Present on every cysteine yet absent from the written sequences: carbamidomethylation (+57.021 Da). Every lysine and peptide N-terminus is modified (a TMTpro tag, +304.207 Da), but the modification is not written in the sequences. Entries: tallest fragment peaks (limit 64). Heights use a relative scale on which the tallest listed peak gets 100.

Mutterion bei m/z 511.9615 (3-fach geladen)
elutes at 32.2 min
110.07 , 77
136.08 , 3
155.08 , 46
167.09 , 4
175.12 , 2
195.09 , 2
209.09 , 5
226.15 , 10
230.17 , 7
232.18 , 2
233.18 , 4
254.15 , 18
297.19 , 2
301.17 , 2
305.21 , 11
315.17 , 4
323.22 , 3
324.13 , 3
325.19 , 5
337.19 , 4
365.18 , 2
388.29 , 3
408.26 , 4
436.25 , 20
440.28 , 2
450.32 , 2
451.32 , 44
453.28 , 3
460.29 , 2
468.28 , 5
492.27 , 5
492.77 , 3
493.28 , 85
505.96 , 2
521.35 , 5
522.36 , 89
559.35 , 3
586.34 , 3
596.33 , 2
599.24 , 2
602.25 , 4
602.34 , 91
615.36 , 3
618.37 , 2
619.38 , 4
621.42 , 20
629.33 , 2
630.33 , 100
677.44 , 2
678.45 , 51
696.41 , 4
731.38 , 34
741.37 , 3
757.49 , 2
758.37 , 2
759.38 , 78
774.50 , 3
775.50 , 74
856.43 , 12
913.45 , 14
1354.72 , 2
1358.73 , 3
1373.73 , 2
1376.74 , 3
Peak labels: imm H (110.07), PG internal (155.08), GH-28 internal (167.09), GH internal (195.09), PGV internal (254.15), cleaved tag (305.21), GHE internal (324.13), PGVA internal (325.19), a1 (408.26), b1 (436.25), y1 (451.32), b2 (493.28), prec-18^3 (505.96), y2 (522.36), a3 (602.34), y3 (621.42), b3 (630.33), y4 (678.45), a4 (731.38), b4-18 (741.37), b4 (759.38), y5 (775.50), b5 (856.43), b6 (913.45)
Putative peptide: MGHEPGVAK - 99%
Chemical formula: C55[13C]14H114N14[15N]4O18S
Calculated mass: 1532.8630 Da
Mass error: -0.2 ppm
Cleavages seen: 8 of 8
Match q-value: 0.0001

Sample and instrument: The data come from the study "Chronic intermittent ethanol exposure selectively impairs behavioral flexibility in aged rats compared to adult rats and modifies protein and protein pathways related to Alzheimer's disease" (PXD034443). The sample analysed here came from Rattus norvegicus. Sample conditions: material: hippocampus; time: aged (70 weeks old at start); tmt mix: ethanol gavage and water gavage rats; fraction: 3. Proteolysis was carried out with trypsin. MS used: Q Exactive HF.